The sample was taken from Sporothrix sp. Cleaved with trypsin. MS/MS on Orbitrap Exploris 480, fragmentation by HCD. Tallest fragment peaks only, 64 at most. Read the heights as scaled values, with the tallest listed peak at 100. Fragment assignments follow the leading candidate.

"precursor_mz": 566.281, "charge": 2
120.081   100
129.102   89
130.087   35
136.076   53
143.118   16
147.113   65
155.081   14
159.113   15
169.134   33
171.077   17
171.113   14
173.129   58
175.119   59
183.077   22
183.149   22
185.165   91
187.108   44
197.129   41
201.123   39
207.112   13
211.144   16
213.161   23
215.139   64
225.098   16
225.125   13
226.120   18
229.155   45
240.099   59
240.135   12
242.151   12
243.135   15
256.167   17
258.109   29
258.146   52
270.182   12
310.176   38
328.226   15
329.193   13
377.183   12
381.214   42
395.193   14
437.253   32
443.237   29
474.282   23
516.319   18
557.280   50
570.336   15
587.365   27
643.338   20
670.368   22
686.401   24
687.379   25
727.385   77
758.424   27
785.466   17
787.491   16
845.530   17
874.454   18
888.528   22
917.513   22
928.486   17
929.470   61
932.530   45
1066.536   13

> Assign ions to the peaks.
| m/z | ion |
|---|---|
| 175.119 | y1 +R |
| 329.193 | y3 +PG |
| 443.237 | y5 +GG |
| 557.280 | y6 +N |
| 670.368 | y7 +L |
| 727.385 | y8 +G |
| 874.454 | y9 +F |
| 258.109 | b3 +[+42.0106]-ASG |
| 183.077 | b2-H2O |
| 240.099 | b3-H2O |
| 120.081 | imm F |

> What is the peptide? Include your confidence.
[+42.0106]-ASGFGLNGGPGR
Certainty: 99%

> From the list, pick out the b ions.
b3.

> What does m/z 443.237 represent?
Peak at m/z 443.237, assigned y5: the last 5 residues (GGPGR), charge 1+.

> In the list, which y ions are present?
y1, y3, y5, y6, y7, y8 and y9.